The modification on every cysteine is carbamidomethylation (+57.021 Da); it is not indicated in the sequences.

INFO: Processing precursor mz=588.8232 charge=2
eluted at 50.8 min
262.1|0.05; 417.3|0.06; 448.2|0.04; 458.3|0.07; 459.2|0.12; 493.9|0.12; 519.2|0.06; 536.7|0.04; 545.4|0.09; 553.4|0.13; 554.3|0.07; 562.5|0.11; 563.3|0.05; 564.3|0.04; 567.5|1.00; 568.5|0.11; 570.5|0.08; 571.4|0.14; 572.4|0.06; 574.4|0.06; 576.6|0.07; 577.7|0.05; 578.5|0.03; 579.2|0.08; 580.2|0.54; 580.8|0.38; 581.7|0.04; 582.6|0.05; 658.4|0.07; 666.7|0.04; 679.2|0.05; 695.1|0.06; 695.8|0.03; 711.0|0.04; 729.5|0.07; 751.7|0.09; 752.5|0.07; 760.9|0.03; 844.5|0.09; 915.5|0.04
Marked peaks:
417.3 → y3
545.4 → y4
658.4 → y5
729.5 → y6
844.5 → y7
915.5 → y8
458.3 → y8++
493.9 → y9++
262.1 → b2
448.2 → b4
519.2 → b5
580.2 → prec-H2O++
580.8 → prec-NH3++
Best match: [+43.0058]-FAADAIKLER (prob. 85%)
Modified residues: carbamylation on the N-terminus
Elemental formula: C52H85N15O16
Theoretical neutral mass: 1175.6299 Da
Mass error: +1.7 ppm
Share of listed intensity explained: 38%
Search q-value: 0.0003
Organism: Mus musculus
Precursor neutral mass: 1175.632 Da
Order not shown by the fragments: L8-R10

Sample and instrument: The material is from Mus musculus. Protein cleavage by trypsin. Recorded with CID fragmentation (instrument: Orbitrap Fusion ETD). Fragments were measured at unit resolution, so match them within 0.5 m/z.